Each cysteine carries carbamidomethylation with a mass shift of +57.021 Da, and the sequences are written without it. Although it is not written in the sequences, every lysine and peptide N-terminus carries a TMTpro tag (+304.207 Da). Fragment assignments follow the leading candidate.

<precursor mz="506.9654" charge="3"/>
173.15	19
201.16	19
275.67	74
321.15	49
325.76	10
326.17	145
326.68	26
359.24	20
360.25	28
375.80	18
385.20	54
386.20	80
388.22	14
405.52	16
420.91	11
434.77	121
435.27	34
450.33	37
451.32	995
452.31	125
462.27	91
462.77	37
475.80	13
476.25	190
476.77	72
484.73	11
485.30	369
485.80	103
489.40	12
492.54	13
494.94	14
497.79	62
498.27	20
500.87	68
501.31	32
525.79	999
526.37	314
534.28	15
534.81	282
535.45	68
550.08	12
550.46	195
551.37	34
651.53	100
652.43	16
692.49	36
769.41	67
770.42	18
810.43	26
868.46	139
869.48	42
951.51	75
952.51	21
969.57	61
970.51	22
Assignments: 451.32 -> y1 | 550.46 -> y2 | 275.67 -> y2^2 | 651.53 -> y3 | 326.17 -> y3^2 | 769.41 -> b3 | 868.46 -> b4 | 434.77 -> b4^2 | 969.57 -> b5 | 485.30 -> b5^2 | 534.81 -> b6^2 | 951.51 -> b5-18 | 476.25 -> b5-18^2 | 525.79 -> b6-18^2 | 452.31 -> y1 isotope | 551.37 -> y2 isotope | 652.43 -> y3 isotope | 770.42 -> b3 isotope | 869.48 -> b4 isotope | 952.51 -> b5-18 isotope | 970.51 -> b5 isotope
Assignment: WYDVTVK - 0.99
Monoisotopic mass: 1517.8739 Da; From protein: phospholipase C (KY5_7016, A0A291QKM9); Protein positions: 649-655; Precursor neutral mass: 1517.874 Da; Stretches of unproven order: W1-D3

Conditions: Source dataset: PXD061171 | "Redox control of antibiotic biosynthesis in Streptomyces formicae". The sample was obtained from Streptomyces formicae. The sample: material: whole-cell biomass; medium: SFM agar; time: 5 days growth. Cleaved with trypsin. How were the spectra acquired? On Orbitrap Eclipse, using CID. Fragment masses are of low resolution, good to about 0.5 m/z.